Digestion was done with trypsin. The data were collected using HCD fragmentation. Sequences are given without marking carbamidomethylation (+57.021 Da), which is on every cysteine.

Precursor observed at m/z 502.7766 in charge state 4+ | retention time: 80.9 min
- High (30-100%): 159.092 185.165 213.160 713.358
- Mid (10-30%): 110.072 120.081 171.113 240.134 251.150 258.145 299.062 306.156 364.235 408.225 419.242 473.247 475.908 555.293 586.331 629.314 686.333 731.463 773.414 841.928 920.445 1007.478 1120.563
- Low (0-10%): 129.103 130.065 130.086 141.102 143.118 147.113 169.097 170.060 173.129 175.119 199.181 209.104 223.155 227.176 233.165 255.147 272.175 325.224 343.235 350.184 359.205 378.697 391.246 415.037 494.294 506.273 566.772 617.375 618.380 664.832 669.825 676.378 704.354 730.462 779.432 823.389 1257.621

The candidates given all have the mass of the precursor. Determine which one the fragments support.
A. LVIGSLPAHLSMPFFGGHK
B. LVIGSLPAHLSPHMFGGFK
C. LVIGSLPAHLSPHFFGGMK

B, which is LVIGSLPAHLSPHMFGGFK. b and y ions matched in the spectrum: 11 for A, 15 for B and 13 for C.

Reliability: firm
Fragment ions: {"110.072": "H immonium", "120.081": "F immonium", "129.103": "y1-H2O", "130.086": "y1-NH3", "141.102": "int(PA-CO)", "143.118": "int(IG-CO)", "147.113": "y1", "169.097": "int(PA)", "171.113": "int(IG)", "185.165": "a2", "209.104": "int(AH)", "213.160": "b2", "223.155": "int(HL-CO)", "240.134": "int(IGS-H2O)", "251.150": "int(HL)", "258.145": "int(IGS)", "306.156": "int(PAH)", "408.225": "y4", "419.242": "int(LPAH)", "475.908": "y13+++", "506.273": "int(PAHLS)", "555.293": "y5", "629.314": "y11++", "664.832": "y12++", "686.333": "y6", "704.354": "y13-H2O++", "713.358": "y13++", "823.389": "y7", "841.928": "y16++", "920.445": "y8", "1007.478": "y9", "1120.563": "y10", "1257.621": "y11"}